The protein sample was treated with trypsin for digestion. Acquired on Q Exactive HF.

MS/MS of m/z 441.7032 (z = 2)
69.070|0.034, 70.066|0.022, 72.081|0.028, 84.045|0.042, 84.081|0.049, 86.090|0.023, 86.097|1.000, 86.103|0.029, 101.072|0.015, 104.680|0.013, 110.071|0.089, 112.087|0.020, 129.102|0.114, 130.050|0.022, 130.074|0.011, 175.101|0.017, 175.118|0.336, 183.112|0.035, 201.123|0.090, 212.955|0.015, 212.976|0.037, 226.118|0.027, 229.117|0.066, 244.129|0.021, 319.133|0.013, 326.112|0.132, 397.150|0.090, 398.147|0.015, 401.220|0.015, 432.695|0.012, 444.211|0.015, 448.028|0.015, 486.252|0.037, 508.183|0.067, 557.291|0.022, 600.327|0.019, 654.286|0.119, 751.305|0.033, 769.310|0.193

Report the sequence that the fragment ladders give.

For the precursor at m/z 441.7032 in charge state 2+, the neutral mass is 881.392 Da.

y series, C-terminal residue first, counted from water plus a proton (19.018):
y1 175.118: +156.100 = R
y2 326.112: +150.994 = C(+47.98)
y3 397.150: +71.038 = A
y5 654.286: +257.136 = a gap consistent with A + W, or E + K, or R + T
y6 769.310: +115.024 = D
From the last y ion up to MH+: 113.09 = L/I

b series, read from the N-terminus, starting from a proton (1.007):
b2 229.117: +228.110 = a gap consistent with D + L/I, or E + V, or M + P
b4 486.252: +257.135 = a gap consistent with A + W, or E + K, or R + T
b5 557.291: +71.039 = A
The gap from the last b ion to the whole peptide (MH+, less water) is 307.10, which corresponds to residues left unassigned

These steps get as far as LD(257.135 Da)AC[Trioxidation]R, leaving the gaps open. I and L are not distinguished.

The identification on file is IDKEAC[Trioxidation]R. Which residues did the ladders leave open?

The gap of 257.135 is KE, calculated 257.138.
Total: 881.391 Da calculated, 881.392 Da from the precursor.

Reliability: fairly high
Fragment annotation: immonium E-H2O = 84.05; immonium K-NH3 = 84.08; immonium L/I = 86.10; immonium R-NH3 = 112.09; y1 = 175.12; a2 = 201.12; b2 = 229.12; internal-DK = 244.13; y5-NH3^2 = 319.13; y2 = 326.11; y3 = 397.15; p-H2O^2 = 432.70; internal-DKEA = 444.21; b4 = 486.25; y4-H2O = 508.18; b5 = 557.29; y5 = 654.29; y6-H2O = 751.31; y6 = 769.31